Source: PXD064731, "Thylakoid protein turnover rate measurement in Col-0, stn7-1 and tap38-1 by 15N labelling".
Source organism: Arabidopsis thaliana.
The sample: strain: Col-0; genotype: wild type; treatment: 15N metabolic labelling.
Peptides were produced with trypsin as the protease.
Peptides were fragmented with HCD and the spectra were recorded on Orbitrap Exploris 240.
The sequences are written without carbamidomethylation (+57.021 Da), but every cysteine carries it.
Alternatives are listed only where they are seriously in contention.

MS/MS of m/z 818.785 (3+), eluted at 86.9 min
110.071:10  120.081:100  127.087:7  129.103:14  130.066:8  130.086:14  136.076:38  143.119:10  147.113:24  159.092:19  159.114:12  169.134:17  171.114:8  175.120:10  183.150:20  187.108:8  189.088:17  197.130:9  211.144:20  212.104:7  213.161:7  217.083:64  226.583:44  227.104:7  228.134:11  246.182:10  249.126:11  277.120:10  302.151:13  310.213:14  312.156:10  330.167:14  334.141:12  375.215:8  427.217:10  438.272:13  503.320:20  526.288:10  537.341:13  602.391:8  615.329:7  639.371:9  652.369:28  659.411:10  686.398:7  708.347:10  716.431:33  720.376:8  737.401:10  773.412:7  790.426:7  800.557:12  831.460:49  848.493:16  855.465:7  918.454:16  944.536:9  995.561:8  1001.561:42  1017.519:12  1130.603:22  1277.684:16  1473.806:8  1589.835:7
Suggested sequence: SEIPIVQVDPVFEGLDGGVGSLVK, 0.99
Mods: none
Elemental formula: C111H180N26O36
Intensity explained: 70%
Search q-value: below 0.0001
Neutral mass: 2453.333 Da
Order not shown by the fragments: S1-E2, I5-V6, Q7-D9, P10-V11, G20-L22
Fragment assignments:
120.081,F immonium
129.103,y(1)-H2O
130.086,y(1)-NH3
143.119,int GL-CO
147.113,y(1)
169.134,int PV-CO
171.114,int GL
183.150,int IP-CO
189.088,a(2)
197.130,int PV
211.144,int IP
213.161,int IV
217.083,b(2)
228.134,int VQ
246.182,y(2)
249.126,int FE-CO
277.120,int FE
310.213,int PIV
312.156,b(3)-H2O
330.167,b(3)
334.141,int FEG
427.217,b(4)
438.272,int PIVQ
503.320,y(5)
537.341,int PIVQV
602.391,y(6)
639.371,b(6)
652.369,int PIVQVD
659.411,y(7)
716.431,y(8)
737.401,y(15)^2
831.460,y(9)
848.493,b(8)-H2O
944.536,y(10)
1001.561,y(11)
1130.603,y(12)
1277.684,y(13)
1473.806,y(15)